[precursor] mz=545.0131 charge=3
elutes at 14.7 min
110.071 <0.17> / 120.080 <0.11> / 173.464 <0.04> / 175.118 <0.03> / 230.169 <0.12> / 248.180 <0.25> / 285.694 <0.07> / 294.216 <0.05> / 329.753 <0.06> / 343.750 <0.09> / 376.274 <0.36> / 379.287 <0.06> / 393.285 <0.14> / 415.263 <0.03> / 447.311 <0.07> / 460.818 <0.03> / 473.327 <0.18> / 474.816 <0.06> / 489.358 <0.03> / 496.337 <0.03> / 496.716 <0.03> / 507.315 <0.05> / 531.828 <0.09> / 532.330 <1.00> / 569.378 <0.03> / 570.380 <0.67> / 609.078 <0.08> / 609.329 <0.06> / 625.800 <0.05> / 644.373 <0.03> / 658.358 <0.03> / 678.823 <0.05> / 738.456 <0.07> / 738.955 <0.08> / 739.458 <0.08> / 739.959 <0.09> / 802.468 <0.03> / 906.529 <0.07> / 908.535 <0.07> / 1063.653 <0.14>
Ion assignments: y1 = 376.274 | y2 = 473.327 | y3 = 570.380 | y3^2+ = 285.694 | b1^2+ = 294.216 | b2^2+ = 343.750 | b3^2+ = 393.285 | b4^2+ = 474.816 | b5 = 1063.653 | b5^2+ = 532.330 | cleaved tag = 230.169
Candidate: (+229.16)-K(+229.16)VVYDPPK(+229.16)
Reliability: 0.99
Formula: C69[13C]12H132N13[15N]3O18 | Calculated monoisotopic mass: 1632.0219 Da | Precursor error: -2.7 ppm | Bonds covered: 7 of 7 | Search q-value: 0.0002 | Protein: quinol--cytochrome-c reductase (CTHT_0059510, G0SES2) | Position in protein: 309-316 | Taxon: Chaetomium thermophilum

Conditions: The sample material stems from Thermochaetoides thermophila. Sample conditions: strain: CGMCC 3.17990; material: mycelium; medium: CCM medium; time: 3 days growth; temperature: 30, 50 and 55 °C mixed in one TMT set; fraction: 9. Proteolysis: trypsin. MS/MS on Q Exactive Plus, fragmentation by HCD.